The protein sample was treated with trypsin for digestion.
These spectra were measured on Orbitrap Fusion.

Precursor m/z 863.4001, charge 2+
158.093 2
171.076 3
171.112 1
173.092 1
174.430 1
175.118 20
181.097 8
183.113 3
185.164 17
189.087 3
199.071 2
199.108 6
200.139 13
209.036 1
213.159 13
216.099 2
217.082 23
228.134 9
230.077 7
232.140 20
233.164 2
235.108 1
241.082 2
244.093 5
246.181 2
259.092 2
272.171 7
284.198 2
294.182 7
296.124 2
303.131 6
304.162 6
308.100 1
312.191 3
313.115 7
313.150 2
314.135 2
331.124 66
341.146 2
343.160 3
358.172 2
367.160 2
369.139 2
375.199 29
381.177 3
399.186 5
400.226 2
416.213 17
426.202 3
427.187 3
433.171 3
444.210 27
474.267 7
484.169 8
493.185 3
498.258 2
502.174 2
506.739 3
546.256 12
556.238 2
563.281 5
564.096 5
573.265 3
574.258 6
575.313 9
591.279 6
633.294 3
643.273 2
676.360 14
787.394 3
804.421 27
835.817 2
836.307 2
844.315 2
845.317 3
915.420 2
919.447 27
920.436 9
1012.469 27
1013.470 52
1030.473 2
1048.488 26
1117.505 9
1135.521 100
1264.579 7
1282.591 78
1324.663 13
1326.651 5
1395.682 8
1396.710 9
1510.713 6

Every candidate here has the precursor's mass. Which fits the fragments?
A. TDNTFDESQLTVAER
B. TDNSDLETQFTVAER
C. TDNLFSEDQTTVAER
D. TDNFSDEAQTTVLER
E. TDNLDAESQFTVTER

It is C, TDNLFSEDQTTVAER.

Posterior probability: 0.99
Explained peaks: y1-NH3 at 158.093, internal VA at 171.112, y1 at 175.118, a2 at 189.087, b2-H2O at 199.071, internal NL-CO at 200.139, internal DQ-CO at 216.099, b2 at 217.082, internal NL at 228.134, internal DN at 230.077, internal FS at 235.108, internal DQ at 244.093, a3 at 303.131, y2 at 304.162, b3-H2O at 313.115, b3 at 331.124, internal DNL at 343.160, y3-NH3 at 358.172, y3 at 375.199, a4 at 416.213, b4-H2O at 426.202, b4-NH3 at 427.187, b4 at 444.210, y4 at 474.267, a5 at 563.281, b5-H2O at 573.265, b5-NH3 at 574.258, y5 at 575.313, b5 at 591.279, y6 at 676.360, y7-NH3 at 787.394, y7 at 804.421, y8 at 919.447, y9-H2O at 1030.473, y9 at 1048.488, y10-H2O at 1117.505, y10 at 1135.521, y11-H2O at 1264.579, y11 at 1282.591, y12 at 1395.682